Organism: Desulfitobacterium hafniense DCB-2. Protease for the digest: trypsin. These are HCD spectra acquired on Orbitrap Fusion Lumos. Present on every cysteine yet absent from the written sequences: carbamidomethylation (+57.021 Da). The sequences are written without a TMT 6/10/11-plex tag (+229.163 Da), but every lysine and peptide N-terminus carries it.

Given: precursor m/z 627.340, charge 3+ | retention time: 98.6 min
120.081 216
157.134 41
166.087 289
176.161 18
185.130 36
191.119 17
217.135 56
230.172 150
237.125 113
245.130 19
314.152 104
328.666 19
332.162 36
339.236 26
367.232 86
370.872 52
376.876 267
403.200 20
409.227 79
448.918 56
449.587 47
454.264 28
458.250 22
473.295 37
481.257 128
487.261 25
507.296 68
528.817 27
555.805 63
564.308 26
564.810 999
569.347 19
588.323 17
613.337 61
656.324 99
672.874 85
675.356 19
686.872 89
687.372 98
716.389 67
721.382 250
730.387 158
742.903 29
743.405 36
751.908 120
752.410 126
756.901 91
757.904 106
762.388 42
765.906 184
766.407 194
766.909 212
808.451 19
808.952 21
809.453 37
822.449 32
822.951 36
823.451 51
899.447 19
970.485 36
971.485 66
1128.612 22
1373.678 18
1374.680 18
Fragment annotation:
m/z 166.087: y1 +F
m/z 237.125: y2 +A
m/z 752.410: y7
m/z 367.232: b1 +H
m/z 454.264: b2 +S
m/z 656.324: b4 +SD
m/z 328.666: b4++
m/z 507.296: b5++ +K
m/z 1128.612: b6 +D
m/z 564.810: b6++
m/z 613.337: b7++ +P
m/z 686.872: b8++ +F
m/z 730.387: b9++ +S
m/z 765.906: b10++ +A
m/z 822.449: b11++ +L
m/z 555.805: b6-H2O++
m/z 721.382: b9-H2O++
m/z 756.901: b10-H2O++
m/z 339.236: a1
m/z 157.134: internal AL-CO
m/z 185.130: internal AL
m/z 217.135: internal PF-CO
m/z 245.130: internal PF
m/z 314.152: internal PFS-H2O
m/z 332.162: internal PFS
m/z 403.200: internal PFSA
m/z 473.295: internal DK
m/z 588.323: internal DKD
m/z 675.356: internal SDKD
m/z 120.081: immonium F
m/z 230.172: tag ion
m/z 687.372: b8++ 13C
m/z 766.407: b10++ 13C
m/z 766.909: b10++ 13C2
m/z 822.951: b11++ 13C
m/z 823.451: b11++ 13C2
Candidates, best first:
#1 HSSDKDPFSALAF	very high
Monoisotopic mass: 1878.9882 Da
Matched intensity: 73%
Protein: Elongation factor G (fusA, B8G1W3)
Species: Desulfitobacterium hafniense
Neutral mass: 1878.998 Da
Cleavage: one end was not made by the enzyme
Stretches of unproven order: S3-D4